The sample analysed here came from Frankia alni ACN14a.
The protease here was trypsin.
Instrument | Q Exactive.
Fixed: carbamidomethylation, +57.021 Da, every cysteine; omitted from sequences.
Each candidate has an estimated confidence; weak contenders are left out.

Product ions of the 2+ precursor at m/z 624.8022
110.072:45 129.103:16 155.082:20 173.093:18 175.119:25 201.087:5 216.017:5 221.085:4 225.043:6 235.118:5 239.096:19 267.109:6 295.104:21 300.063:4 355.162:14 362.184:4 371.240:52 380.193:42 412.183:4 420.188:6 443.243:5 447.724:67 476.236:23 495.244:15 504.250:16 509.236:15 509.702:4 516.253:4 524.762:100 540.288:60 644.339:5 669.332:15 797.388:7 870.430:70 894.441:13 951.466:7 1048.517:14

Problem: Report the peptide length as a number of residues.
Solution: It has 14 residues.

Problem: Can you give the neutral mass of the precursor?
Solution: (m/z − 1.00728) × 2 = 1247.590 Da.

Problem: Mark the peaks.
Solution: 175.119 is y1, 540.288 is y6, 669.332 is y7, 797.388 is y9, 894.441 is y10, 447.724 is y10++, 951.466 is y11, 476.236 is y11++, 1048.517 is y12, 524.762 is y12++, 201.087 is b2, 355.162 is b4, 509.236 is b6, 516.253 is y12-NH3++, 173.093 is a2, 155.082 is int. PG, 380.193 is int. PGPGA

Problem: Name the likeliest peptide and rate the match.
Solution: AEPGPGAEPGPGGR
Chance of being right: 99%

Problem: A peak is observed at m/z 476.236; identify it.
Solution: You are looking at y11++ at m/z 476.236, which corresponds to the last 11 residues (GPGAEPGPGGR), charge 2+.

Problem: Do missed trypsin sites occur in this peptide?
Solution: No, none.

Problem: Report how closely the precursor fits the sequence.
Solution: Against the calculated m/z of 624.8020, the error is +0.3 ppm.